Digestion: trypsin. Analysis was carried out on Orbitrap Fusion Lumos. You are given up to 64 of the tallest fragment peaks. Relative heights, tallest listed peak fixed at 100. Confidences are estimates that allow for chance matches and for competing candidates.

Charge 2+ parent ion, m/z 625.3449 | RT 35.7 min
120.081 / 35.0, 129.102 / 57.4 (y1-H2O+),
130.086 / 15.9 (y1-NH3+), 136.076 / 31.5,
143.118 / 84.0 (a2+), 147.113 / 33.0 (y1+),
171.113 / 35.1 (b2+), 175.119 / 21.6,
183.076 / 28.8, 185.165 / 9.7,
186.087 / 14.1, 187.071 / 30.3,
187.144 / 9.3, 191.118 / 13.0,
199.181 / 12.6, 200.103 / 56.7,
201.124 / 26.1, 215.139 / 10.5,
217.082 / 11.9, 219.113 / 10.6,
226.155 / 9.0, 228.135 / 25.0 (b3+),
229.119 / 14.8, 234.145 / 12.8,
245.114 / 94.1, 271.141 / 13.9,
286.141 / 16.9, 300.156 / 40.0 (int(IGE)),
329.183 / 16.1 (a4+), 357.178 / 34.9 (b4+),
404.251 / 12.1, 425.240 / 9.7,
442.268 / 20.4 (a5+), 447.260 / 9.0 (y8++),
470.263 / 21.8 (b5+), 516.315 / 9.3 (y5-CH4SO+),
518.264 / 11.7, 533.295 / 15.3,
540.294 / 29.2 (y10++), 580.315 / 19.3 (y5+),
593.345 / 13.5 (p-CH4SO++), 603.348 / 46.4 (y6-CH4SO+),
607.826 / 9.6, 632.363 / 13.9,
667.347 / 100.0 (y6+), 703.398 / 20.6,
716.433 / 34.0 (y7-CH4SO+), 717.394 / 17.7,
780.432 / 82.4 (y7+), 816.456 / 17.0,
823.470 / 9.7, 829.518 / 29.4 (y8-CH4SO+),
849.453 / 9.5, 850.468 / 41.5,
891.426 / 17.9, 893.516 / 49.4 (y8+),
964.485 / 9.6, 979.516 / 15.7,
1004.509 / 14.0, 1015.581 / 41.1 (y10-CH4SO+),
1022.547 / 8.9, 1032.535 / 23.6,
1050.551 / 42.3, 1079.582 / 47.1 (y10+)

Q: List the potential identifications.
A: GIGELISSAM(ox)KK - 0.99